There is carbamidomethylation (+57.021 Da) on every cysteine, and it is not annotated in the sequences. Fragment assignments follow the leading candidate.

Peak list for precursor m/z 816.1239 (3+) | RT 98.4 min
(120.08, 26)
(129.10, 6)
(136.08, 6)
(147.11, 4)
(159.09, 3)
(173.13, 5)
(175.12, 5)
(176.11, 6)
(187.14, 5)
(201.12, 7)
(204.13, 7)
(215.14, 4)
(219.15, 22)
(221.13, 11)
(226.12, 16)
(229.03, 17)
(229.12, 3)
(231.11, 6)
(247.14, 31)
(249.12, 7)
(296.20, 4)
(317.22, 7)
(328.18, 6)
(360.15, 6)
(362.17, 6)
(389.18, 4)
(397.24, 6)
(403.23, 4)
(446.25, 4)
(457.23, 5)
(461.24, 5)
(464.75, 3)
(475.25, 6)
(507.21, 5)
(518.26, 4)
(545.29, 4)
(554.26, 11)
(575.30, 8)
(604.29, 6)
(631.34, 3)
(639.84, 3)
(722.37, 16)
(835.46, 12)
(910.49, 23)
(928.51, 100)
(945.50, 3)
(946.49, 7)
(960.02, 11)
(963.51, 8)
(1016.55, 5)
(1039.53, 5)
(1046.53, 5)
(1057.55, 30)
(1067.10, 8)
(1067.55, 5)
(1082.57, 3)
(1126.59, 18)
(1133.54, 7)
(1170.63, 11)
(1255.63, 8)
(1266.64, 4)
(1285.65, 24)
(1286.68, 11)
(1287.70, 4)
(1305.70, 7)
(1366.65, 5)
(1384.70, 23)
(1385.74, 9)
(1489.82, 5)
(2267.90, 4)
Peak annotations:
y1-H2O	129.10
y1	147.11
y3++	173.13
b2	201.12
b3-H2O	296.20
b4-H2O	397.24
y18++	910.49
y19++	960.02
b19-H2O++	963.51
y20++	1016.55
y21++	1067.10
y12-H2O	1287.70
y12	1305.70
y14	1489.82
Proposed sequence: LSITLVGSSVLASEDKTLESAVVK
Confidence: good
Elemental formula: C107H188N26O38 | Calculated mass: 2445.3578 Da | Mass error: -3.2 ppm | Bonds covered: 9 of 23 | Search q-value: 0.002 | Protein: Protein prune homolog 2 (PRUNE2, Q8WUY3) | Position in protein: 103-126 | Observed mass: 2445.350 Da | Order not shown by the fragments: L1-S2, G7-V10, L11-A12, S13-A21
Probable co-eluting peptide: FTEEYQLFEELGK, charge 2, m/z 816.89; its peaks: y2 204.13, b2 249.12, y3 317.22, b4 507.21, y5 575.30, y6 722.37, y7 835.46

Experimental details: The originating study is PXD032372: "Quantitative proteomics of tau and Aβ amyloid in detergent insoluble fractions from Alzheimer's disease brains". The sample material stems from Homo sapiens. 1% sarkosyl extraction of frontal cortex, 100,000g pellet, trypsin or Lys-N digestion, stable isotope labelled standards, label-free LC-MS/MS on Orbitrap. Sample conditions: material: frontal cortex; clinical group: Alzheimer's disease. The digest was prepared with trypsin. Recorded with HCD fragmentation (instrument: Orbitrap Eclipse).